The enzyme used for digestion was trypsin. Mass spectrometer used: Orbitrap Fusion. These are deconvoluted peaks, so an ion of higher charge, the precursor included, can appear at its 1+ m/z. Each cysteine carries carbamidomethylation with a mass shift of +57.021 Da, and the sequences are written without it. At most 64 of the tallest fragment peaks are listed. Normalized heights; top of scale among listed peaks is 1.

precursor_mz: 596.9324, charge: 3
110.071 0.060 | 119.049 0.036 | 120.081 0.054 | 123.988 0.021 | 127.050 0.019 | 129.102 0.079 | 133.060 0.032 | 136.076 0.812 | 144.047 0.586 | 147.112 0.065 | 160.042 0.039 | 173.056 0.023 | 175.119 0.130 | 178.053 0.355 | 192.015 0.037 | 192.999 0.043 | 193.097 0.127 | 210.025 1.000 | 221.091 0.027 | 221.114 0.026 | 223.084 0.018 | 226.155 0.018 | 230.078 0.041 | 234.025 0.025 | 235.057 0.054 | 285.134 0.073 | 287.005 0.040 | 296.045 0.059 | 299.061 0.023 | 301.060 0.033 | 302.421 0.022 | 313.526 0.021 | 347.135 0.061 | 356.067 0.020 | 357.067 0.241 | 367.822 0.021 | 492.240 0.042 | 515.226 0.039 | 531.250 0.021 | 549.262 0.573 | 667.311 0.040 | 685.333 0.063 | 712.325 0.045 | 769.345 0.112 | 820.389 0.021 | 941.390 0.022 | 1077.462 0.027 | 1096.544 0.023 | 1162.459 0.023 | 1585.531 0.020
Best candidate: FHTELGYGDGYGSTER (confidence 0.99)
Modifications: none; Precursor error: +0.2 ppm; Share of listed intensity explained: 39%; Cleavages seen: 9 of 15; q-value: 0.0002; Measured neutral mass: 1787.775 Da; Order not fixed by the main ion series: F1-H2, T3-E4, L5-G6, G8-D9, S13-E15
Fragment ions: 110.071: immonium H, 120.081: immonium F, 136.076: immonium Y, 175.119: y1, 230.078: int GDG, 285.134: b2, 492.240: y4, 515.226: b4, 531.250: y5-H2O, 549.262: y5, 685.333: b6, 712.325: y6, 769.345: y7, 941.390: y9, 1077.462: b10